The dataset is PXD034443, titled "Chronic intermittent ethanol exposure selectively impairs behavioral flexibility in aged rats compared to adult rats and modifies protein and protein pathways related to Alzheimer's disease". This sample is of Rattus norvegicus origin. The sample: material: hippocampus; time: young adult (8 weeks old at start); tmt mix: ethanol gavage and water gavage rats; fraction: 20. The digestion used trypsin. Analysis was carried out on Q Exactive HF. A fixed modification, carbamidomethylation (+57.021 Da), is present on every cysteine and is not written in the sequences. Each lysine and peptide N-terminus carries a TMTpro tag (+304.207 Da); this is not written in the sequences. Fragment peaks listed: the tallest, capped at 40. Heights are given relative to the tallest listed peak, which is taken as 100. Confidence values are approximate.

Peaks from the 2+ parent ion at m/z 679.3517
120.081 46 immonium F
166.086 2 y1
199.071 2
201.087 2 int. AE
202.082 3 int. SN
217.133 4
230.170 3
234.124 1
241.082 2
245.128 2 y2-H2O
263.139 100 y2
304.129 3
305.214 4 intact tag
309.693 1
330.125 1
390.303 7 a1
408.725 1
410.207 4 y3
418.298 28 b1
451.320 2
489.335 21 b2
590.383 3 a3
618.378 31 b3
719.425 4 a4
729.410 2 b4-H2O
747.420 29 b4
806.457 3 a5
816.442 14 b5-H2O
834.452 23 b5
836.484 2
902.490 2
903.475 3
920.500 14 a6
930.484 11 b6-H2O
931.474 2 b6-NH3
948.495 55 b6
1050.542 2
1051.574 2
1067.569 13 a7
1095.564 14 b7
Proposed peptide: IAEESNFPF
How sure: 99%
Monoisotopic mass: 1356.6886 Da | Share of listed intensity explained: 93% | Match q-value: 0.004 | Protein: Vesicle-fusing ATPase (Nsf, Q9QUL6) | Species: Rattus norvegicus | Cleavage: one end was not made by the enzyme